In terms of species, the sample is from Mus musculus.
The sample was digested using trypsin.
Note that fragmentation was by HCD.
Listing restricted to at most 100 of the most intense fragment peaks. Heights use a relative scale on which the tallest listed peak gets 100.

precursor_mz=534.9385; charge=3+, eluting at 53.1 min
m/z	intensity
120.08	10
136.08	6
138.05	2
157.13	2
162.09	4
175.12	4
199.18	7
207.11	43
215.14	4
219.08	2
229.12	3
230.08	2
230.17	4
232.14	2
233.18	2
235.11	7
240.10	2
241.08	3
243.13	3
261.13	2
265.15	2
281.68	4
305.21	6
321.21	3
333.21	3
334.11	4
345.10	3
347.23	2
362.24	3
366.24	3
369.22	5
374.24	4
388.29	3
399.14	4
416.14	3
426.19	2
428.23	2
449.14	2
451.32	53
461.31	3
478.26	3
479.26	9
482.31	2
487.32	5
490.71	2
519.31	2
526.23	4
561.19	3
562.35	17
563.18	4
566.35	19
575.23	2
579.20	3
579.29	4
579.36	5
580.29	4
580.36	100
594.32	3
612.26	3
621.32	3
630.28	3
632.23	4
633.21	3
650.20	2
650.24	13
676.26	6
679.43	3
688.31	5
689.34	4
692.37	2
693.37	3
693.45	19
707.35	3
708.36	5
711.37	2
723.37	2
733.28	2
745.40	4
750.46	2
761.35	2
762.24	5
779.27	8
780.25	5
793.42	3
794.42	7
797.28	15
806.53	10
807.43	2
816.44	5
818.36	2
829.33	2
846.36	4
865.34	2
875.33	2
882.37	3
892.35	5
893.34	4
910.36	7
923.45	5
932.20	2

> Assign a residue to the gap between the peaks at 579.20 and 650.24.
The residue mass of alanine (A) is 71.04, which matches the gap of 71.04.

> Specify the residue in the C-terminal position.
Residue: lysine (K).

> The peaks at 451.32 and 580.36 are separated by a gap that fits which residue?
With a residue mass of 129.04, glutamate (E) matches the gap of 129.04.

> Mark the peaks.
451.32	y1 +K[+304.2071]
580.36	y2 +E
693.45	y3 +I
347.23	y3++
806.53	y4 +L
235.11	b2 +SF
579.20	b5 +NDD
650.24	b6 +A
797.28	b7 +M[+15.9949]
910.36	b8 +L
562.35	y2-H2O
281.68	y2-H2O++
561.19	b5-H2O
632.23	b6-H2O
633.21	b6-NH3
733.28	b7-CH4SO
779.27	b7-H2O
780.25	b7-NH3
846.36	b8-CH4SO
892.35	b8-H2O
893.34	b8-NH3
207.11	a2
882.37	a8
215.14	int(IE-CO)
219.08	int(AM[+15.9949])
230.08	int(ND)
243.13	int(IE)
261.13	int(M[+15.9949]L)
334.11	int(DAM[+15.9949])
345.10	int(NDD)
416.14	int(NDDA)
449.14	int(DDAM[+15.9949])
120.08	F immonium
305.21	cleaved tag

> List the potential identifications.
* SFNDDAM[+15.9949]LIEK[+304.2071]	very strong, 99%

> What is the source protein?
Methylcrotonoyl-CoA carboxylase subunit alpha, mitochondrial (Mccc1, Q99MR8), residues 234 to 244.

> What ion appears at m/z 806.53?
The identity of the m/z 806.53 peak is y4: the last 4 residues (LIEK), charge 1+.

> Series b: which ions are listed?
b2, b5, b6, b7 and b8.